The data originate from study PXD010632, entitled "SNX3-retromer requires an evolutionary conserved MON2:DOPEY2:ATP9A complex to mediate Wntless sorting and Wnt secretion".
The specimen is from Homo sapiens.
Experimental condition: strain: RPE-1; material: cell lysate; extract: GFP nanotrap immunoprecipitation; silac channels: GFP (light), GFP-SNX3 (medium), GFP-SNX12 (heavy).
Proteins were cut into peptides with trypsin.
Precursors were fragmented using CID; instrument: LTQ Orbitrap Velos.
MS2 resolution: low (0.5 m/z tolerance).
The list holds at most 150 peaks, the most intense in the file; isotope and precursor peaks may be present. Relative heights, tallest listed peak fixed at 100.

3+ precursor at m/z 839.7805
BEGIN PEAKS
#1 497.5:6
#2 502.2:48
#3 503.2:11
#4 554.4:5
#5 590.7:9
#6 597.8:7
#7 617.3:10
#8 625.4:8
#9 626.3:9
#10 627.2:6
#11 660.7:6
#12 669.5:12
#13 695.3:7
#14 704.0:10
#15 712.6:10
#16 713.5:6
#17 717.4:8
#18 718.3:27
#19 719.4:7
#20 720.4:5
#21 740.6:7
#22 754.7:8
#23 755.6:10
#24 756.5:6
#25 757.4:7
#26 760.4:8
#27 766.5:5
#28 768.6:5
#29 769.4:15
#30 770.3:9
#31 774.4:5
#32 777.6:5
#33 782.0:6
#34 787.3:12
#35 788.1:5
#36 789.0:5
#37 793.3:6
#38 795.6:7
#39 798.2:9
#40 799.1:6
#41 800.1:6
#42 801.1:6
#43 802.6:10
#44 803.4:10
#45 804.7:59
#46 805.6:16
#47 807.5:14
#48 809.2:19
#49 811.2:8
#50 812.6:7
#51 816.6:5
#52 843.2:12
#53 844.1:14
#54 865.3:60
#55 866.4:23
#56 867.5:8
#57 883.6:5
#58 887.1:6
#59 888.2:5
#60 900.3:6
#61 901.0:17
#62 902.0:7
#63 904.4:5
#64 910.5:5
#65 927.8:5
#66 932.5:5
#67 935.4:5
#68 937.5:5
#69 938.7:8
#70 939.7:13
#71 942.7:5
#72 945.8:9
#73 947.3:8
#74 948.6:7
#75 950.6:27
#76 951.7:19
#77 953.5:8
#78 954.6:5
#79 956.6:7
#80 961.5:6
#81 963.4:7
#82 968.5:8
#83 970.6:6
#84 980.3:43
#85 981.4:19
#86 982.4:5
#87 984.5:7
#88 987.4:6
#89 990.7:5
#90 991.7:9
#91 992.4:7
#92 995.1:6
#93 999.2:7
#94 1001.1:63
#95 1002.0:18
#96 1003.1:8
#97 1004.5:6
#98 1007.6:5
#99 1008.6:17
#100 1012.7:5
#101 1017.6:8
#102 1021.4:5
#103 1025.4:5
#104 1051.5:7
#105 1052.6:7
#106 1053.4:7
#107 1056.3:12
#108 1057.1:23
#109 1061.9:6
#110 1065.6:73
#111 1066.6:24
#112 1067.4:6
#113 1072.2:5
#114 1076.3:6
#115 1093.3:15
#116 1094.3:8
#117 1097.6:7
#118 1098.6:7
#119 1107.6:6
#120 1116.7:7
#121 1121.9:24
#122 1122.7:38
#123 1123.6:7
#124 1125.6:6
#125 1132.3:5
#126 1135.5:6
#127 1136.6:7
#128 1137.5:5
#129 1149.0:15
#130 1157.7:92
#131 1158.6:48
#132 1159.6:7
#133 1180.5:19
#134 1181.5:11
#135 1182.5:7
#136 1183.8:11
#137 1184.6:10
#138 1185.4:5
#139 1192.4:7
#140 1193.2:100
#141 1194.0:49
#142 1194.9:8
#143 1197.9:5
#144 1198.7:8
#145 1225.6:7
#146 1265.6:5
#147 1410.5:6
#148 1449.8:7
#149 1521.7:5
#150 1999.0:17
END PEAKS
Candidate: K(+4)AALETVDR(+6)LTESLDFTDYASR(+6) - 0.99
Cleavages seen: 16 of 21
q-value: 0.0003
Protein: Serine/threonine-protein kinase mTOR (MTOR, P42345)
Observed mass: 2516.320 Da
Peaks accounted for: 502.2: y4; 503.2: y4 iso1; 590.7: y10²⁺; 617.3: y5; 669.5: b12²⁺; 704.0: b13-H2O²⁺; 717.4: b7; 718.3: y6; 719.4: y6 iso1; 769.4: b14²⁺; 843.2: y14²⁺; 865.3: y7; 866.4: y7 iso1; 901.0: y15²⁺; 950.6: y16²⁺; 980.3: y8; 981.4: y8 iso1; 1001.1: y17²⁺; 1008.6: b18²⁺; 1065.6: y18²⁺; 1107.6: b10; 1121.9: y19²⁺; 1125.6: b20²⁺; 1149.0: y20-NH3²⁺ or y20-H2O²⁺; 1157.7: y20²⁺; 1180.5: y10; 1181.5: y10 iso1; 1193.2: y21²⁺; 1410.5: y12